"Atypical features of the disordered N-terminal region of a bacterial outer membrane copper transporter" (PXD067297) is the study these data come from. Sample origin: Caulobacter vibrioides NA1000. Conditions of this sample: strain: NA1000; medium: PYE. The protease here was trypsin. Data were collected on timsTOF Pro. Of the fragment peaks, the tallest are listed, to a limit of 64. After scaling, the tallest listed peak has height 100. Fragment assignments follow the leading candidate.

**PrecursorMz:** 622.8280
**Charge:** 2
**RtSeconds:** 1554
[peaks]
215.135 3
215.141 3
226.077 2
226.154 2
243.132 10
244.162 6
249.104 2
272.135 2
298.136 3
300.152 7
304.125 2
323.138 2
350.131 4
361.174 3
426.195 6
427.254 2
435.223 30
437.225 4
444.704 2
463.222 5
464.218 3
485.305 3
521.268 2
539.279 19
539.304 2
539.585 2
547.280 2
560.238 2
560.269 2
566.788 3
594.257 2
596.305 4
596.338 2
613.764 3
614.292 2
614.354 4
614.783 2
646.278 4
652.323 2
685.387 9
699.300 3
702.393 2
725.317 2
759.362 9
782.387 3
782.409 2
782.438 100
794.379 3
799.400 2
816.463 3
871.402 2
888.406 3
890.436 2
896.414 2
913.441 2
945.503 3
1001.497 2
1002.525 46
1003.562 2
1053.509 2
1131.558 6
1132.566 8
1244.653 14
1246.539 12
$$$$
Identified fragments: y2 (244.162), y4 (485.305), y5 (614.354), y6 (685.387), y7 (782.438), y8 (945.503), y9 (1002.525), y10 (1131.558), b2 (243.132), b3 (300.152), b4 (463.222), b5 (560.269), b8 (888.406), b9 (1001.497), y2-H2O (226.154), y5-H2O (596.338), a2 (215.141), a4 (435.223), prec (1244.653), internal-PAE (298.136), internal-EGY (350.131), internal-PAEQ (426.195), internal-PAEQI (539.279), y10 iso1 (1132.566)
Top candidate: IEGYPAEQIPK (prob. 99%)
Formula: C57H89N13O18
Mass error: -2.7 ppm
Bond coverage: 9 of 10
Protein match: Aminobutyraldehyde dehydrogenase (CCNA_03278, A0A0H3CB81)
Residues: 217-227
Observed mass: 1243.641 Da